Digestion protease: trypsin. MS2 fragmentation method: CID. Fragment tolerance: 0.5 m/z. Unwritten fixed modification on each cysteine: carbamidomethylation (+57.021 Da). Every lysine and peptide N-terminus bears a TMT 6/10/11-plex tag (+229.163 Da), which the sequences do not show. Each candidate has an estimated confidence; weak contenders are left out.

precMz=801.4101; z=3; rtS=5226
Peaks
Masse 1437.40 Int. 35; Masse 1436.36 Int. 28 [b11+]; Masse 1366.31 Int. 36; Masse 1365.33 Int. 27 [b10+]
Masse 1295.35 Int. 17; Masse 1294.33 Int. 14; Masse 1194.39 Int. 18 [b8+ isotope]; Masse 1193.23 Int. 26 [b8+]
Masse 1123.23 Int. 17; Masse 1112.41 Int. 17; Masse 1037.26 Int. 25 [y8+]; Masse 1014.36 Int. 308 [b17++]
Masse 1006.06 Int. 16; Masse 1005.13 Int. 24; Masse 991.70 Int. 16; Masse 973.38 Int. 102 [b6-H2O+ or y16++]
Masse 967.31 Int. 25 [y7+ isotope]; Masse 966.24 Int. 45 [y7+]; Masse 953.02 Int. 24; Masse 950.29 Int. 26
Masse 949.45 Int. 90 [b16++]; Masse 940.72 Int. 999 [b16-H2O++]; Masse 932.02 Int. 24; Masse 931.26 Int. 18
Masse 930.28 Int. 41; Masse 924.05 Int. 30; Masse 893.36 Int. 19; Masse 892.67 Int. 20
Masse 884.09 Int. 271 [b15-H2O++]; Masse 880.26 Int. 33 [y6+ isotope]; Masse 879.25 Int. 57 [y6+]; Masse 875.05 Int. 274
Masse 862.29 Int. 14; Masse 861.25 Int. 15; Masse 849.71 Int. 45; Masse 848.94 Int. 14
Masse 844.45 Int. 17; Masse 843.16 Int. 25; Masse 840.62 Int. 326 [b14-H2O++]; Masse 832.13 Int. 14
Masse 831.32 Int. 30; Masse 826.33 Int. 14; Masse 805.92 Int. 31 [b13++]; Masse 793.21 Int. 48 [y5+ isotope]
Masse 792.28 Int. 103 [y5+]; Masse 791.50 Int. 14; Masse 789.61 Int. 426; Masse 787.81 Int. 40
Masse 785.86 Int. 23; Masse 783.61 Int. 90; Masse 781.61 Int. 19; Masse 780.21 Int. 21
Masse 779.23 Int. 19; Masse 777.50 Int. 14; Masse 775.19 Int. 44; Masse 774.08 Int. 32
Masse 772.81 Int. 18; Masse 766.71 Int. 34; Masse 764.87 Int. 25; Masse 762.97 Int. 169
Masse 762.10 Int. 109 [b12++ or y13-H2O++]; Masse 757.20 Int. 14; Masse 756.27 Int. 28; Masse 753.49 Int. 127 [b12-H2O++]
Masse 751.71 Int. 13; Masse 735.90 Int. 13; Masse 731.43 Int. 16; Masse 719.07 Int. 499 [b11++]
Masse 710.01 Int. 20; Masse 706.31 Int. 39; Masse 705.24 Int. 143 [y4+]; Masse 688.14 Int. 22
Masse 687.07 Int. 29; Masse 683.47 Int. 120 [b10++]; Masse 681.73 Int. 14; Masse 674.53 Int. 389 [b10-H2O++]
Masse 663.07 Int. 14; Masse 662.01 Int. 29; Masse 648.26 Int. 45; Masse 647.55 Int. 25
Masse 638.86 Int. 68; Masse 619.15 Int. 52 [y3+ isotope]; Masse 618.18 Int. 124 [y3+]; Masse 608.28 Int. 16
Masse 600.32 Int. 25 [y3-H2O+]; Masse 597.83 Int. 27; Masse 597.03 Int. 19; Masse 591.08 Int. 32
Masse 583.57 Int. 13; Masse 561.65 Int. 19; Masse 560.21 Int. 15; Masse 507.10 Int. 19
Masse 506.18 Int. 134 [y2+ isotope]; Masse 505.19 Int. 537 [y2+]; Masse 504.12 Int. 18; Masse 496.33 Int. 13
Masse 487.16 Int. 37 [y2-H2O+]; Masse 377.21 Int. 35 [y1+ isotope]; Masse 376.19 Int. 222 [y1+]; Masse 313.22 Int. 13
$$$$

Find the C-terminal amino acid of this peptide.
K, lysine.

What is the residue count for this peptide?
It has 18 residues.

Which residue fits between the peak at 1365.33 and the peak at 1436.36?
The match is alanine (A): gap 71.03, residue mass 71.04.

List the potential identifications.
LDFEQEMATAASSSSLEK 0.99

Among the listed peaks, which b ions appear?
b8, b10, b11, b13, b16 and b17.

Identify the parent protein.
Actin, cytoplasmic 2 (Actg1, P63260), residues 221 to 238 (shared; other genes: 1).

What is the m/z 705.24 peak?
The signal at m/z 705.24 is annotated y4+: the last 4 residues (SLEK), charge 1+.

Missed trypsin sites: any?
Zero missed sites.